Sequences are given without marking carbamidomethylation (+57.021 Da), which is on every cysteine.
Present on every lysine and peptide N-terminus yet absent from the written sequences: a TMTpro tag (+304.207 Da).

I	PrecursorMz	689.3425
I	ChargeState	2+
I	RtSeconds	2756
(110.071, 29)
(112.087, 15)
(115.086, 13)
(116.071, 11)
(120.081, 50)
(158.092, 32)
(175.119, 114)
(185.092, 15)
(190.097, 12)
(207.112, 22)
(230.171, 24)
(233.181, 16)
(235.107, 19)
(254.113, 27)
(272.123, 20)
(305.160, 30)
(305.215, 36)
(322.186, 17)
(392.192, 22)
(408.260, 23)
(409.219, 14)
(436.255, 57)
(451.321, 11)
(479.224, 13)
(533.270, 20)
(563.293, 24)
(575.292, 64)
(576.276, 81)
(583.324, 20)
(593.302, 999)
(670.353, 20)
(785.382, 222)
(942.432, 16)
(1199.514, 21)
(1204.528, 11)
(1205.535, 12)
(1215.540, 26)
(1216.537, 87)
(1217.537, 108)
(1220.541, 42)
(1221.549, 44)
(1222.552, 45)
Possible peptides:
  MFSDPSSFR (prob. 99%)
Modified residues: only the fixed ones; Theoretical neutral mass: 1376.6719 Da; Intensity explained: 78%; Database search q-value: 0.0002; Source protein: Zinc finger protein 668 (ZNF668, Q96K58); Residues: 288-296
Assignments:
175.119	y1
322.186	y2
409.219	y3
593.302	y5
942.432	y8
436.255	b1
583.324	b2
670.353	b3
785.382	b4
158.092	y1-NH3
305.160	y2-NH3
392.192	y3-NH3
479.224	y4-NH3
575.292	y5-H2O
576.276	y5-NH3
408.260	a1
185.092	internal-PS
207.112	internal-FS-CO
235.107	internal-FS
254.113	internal-PSS-H2O
272.123	internal-PSS
112.087	imm(R-NH3)
120.081	imm(F)
305.215	intact tag

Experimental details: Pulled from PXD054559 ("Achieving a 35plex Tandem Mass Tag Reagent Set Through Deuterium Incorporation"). Sample from Homo sapiens. The sample: material: cells. The proteins had been digested by trypsin. Fragment ions were generated by HCD.